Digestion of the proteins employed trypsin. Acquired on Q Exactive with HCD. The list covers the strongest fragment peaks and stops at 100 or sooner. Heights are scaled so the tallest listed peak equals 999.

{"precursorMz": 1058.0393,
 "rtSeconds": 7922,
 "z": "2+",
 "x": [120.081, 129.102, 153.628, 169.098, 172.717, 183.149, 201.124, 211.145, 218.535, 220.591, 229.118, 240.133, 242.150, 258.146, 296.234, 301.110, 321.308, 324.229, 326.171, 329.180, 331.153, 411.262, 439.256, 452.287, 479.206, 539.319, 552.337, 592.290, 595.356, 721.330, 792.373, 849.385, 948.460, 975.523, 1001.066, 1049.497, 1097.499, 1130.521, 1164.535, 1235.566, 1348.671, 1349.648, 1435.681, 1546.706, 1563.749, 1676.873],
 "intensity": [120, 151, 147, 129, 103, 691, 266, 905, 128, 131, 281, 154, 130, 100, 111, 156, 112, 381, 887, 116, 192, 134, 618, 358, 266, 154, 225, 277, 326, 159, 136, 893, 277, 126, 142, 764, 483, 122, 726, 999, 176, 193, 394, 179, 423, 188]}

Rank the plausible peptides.
DLPLIQSLADTVGAELGC[+57.0215]SR
Conf.: 0.99

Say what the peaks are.
1235.566 [y12], 211.145 [int LP], 849.385 [y8], 326.171 [b3], 1049.497 [y10], 1164.535 [y11], 183.149 [int LP-CO], 439.256 [b4], 1563.749 [y15], 1435.681 [y14], 324.229 [int LPL], 452.287 [int PLIQ], 229.118 [b2], 948.460 [y9], 592.290 [y5], 201.124 [a2], 479.206 [y4], 552.337 [b5], 1676.873 [b17-NH3], 1546.706 [y15-NH3], 1348.671 [y13], 721.330 [y6], 240.133 [int TVG-H2O], 539.319 [int PLIQS], 792.373 [y7], 411.262 [a4], 242.150 [int IQ], 329.180 [int IQS], 258.146 [int TVG]

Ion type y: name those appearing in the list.
y4, y5, y6, y7, y8, y9, y10, y11, y12, y13, y14 and y15.